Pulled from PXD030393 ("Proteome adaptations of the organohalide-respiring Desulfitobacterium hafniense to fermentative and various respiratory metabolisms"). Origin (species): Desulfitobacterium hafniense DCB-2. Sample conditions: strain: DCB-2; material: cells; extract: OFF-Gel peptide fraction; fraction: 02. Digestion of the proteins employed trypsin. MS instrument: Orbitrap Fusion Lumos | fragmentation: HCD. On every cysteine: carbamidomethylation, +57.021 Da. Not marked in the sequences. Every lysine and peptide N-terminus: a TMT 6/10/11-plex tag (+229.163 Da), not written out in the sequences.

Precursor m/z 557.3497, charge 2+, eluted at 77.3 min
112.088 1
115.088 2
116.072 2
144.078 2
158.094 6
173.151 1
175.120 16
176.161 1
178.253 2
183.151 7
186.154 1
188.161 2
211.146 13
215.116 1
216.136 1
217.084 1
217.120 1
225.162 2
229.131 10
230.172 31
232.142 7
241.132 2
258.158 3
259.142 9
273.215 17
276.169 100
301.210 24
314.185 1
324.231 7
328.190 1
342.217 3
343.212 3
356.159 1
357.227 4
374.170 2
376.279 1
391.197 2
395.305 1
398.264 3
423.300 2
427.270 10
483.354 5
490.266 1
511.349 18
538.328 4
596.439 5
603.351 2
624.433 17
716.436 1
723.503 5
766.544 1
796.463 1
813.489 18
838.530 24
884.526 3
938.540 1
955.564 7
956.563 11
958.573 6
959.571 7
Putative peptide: APLIVDTR
Chance of being right: 0.99
Modified residues: only the fixed ones; Molecular formula: C47[13C]4H89N12[15N]O14; Calculated monoisotopic mass: 1112.6756 Da; Intensity explained: 78%; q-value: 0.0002; Source protein: Nucleotide sugar dehydrogenase (Dhaf_4504, B8FWK7); Protein positions: 428-435; Taxon: Desulfitobacterium hafniense; Order taken from the database: none
Fragment annotation: 112.088 imm R-NH3, 158.094 y1-NH3, 175.120 y1, 183.151 internal PL-CO, 211.146 internal PL, 217.084 internal DT, 230.172 whole tag, 258.158 y2-H2O, 259.142 y2-NH3, 273.215 a1, 276.169 y2, 301.210 b1, 324.231 internal PLI, 328.190 internal IVD, 374.170 y3-NH3, 391.197 y3, 398.264 b2, 423.300 internal PLIV, 483.354 a3, 490.266 y4, 511.349 b3, 538.328 internal PLIVD, 596.439 a4, 603.351 y5, 624.433 b4, 716.436 y6, 723.503 b5, 796.463 y7-NH3, 813.489 y7, 838.530 b6